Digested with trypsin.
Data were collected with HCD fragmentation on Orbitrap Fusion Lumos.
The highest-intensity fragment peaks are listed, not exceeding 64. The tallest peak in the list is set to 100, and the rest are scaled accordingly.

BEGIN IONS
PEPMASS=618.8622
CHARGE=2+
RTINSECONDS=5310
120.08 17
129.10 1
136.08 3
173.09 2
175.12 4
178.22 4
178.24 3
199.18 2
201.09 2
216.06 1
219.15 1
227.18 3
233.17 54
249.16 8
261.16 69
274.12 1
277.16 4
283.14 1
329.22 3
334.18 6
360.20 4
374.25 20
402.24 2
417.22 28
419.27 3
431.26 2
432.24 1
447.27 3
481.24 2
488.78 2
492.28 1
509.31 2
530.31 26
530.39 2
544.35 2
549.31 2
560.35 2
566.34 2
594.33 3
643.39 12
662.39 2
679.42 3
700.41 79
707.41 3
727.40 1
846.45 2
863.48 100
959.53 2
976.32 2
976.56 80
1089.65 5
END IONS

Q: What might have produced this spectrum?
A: FLLYGLLGGQR 0.99

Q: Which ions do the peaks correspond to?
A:
175.12,y1
360.20,y3
417.22,y4
530.31,y5
643.39,y6
700.41,y7
863.48,y8
432.24,y8++
976.56,y9
488.78,y9++
1089.65,y10
261.16,b2
374.25,b3
594.33,b5
707.41,b6
846.45,y8-NH3
959.53,y9-NH3
233.17,a2
566.34,a5
679.42,a6
199.18,internal LL-CO
227.18,internal LL
249.16,internal LY-CO
277.16,internal LY
334.18,internal LYG
447.27,internal LLYG
120.08,imm(F)
136.08,imm(Y)

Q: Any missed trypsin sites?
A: No.

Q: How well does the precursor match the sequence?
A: Theory gives m/z 618.8586; the error is then +5.8 ppm.

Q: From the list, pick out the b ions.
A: b2, b3, b5 and b6.